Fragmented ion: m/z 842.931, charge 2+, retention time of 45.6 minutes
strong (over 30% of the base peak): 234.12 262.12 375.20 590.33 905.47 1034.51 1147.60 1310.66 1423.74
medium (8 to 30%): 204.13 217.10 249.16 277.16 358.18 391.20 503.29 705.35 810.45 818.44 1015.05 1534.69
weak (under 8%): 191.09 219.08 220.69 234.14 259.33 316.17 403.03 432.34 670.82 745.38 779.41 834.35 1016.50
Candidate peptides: {"NFIYLESIDSTNLR": 0.99}
Modified residues: none
Calculated mass: 1683.8468 Da
Matched intensity: 83%
Observed mass: 1683.847 Da
Residues the ladder does not order: N1-F2, T11-R14
Marked peaks:
| m/z | ion |
|---|---|
| 503.29 | y4 |
| 590.33 | y5 |
| 705.35 | y6 |
| 818.44 | y7 |
| 905.47 | y8 |
| 1034.51 | y9 |
| 1147.60 | y10 |
| 1310.66 | y11 |
| 1423.74 | y12 |
| 262.12 | b2 |
| 375.20 | b3 |
| 1016.50 | y9-H2O |
| 358.18 | b3-NH3 |
| 234.12 | a2 |
| 249.16 | internal-IY-CO |
| 277.16 | internal-IY |

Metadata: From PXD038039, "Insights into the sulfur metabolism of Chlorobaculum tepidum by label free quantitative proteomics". The sample material stems from Chlorobaculum tepidum TLS. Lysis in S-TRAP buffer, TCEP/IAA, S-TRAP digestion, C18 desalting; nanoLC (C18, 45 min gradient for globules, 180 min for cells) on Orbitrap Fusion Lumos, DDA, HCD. Sample details: material: extracellular sulfur globules; time: 40 hours post incubation. The protease used was trypsin. The data were collected using HCD fragmentation.